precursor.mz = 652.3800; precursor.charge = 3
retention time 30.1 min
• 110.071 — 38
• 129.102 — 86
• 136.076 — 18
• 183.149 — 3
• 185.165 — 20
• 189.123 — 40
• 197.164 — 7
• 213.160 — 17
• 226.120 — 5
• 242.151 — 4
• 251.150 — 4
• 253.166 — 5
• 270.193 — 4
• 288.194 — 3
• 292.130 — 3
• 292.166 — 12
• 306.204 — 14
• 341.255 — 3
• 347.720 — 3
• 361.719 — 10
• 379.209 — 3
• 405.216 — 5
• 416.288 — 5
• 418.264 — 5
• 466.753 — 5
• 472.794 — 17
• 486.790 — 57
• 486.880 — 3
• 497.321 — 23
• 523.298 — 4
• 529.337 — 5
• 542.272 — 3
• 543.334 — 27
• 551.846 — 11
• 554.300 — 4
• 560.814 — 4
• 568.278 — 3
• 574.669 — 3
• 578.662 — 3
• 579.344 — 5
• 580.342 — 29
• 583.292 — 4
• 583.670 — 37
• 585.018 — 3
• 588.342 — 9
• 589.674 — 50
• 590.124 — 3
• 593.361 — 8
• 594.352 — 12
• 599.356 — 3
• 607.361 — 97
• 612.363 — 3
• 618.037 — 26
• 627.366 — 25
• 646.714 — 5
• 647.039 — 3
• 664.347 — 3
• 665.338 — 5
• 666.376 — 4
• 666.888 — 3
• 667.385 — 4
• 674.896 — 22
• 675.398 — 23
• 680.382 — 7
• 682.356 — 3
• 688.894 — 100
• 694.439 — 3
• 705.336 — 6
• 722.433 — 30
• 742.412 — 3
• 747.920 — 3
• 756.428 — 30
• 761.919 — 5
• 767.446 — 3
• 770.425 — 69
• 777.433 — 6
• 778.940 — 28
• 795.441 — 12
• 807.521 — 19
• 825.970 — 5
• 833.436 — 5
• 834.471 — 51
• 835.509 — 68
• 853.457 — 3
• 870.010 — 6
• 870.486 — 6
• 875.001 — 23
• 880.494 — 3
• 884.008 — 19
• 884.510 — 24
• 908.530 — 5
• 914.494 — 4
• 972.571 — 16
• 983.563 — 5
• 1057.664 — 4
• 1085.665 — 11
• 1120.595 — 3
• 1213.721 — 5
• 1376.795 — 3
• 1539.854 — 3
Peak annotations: 110.071 = Imm-H, 136.076 = Imm-Y, 185.165 = int. VL-CO, 189.123 = y2+, 213.160 = int. VL, 226.120 = int. PQ, 242.151 = int. QI, 251.150 = int. IH, 253.166 = b2-NH3+, 270.193 = b2+, 288.194 = y3+, 292.130 = int. QY, 292.166 = int. YK, 341.255 = int. KVL, 361.719 = b6++, 379.209 = int. QIH, 405.216 = int. LQY, 416.288 = y4+, 418.264 = b7++, 486.790 = b8++, 497.321 = b4+, 542.272 = int. HLQY, 543.334 = b9++, 554.300 = int. YYKV, 560.814 = y9++, 568.278 = int. LQYY, 579.344 = y5+, 583.292 = int. QYYK, 607.361 = b10++, 646.714 = prec-NH3+++, 680.382 = b11-NH3++, 688.894 = b11++, 694.439 = a6+, 722.433 = b6+, 742.412 = y6+, 761.919 = b12-NH3++, 770.425 = b12++, 807.521 = a7+, 825.970 = b13-NH3++, 834.471 = b13++, 835.509 = b7+, 853.457 = y7-NH3+, 870.486 = y7+, 875.001 = b14-H2O++, 884.008 = b14++, 884.510 = b14++ 13C, 972.571 = b8+, 983.563 = y8+, 1057.664 = a9+, 1085.665 = b9+, 1120.595 = y9+, 1213.721 = b10+, 1376.795 = b11+, 1539.854 = b12+
Rank 1: LRLNPQIHLQYYKVLG
How sure: high
Other candidates: none
Formula: C92H147N25O22 | Monoisotopic mass: 1954.1153 Da | Precursor mass error: +1.5 ppm | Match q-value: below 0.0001 | Protein match: Small ribosomal subunit protein bS6 (rpsF, B2UL25) | Protein positions: 79-94 | Species: Akkermansia muciniphila | Neutral mass: 1954.118 Da | Stretches of unproven order: L1-R2, L3-N4, P5-Q6, L15-G16

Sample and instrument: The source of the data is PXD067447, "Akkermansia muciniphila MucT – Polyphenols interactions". Biological source: Akkermansia muciniphila ATCC BAA-835. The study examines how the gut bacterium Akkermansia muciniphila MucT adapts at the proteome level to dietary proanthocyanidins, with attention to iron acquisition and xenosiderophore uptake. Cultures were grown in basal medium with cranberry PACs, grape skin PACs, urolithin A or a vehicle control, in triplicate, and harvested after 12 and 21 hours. Enzymatic digestion was performed using trypsin. How were the spectra acquired? On Orbitrap Exploris 480, using HCD.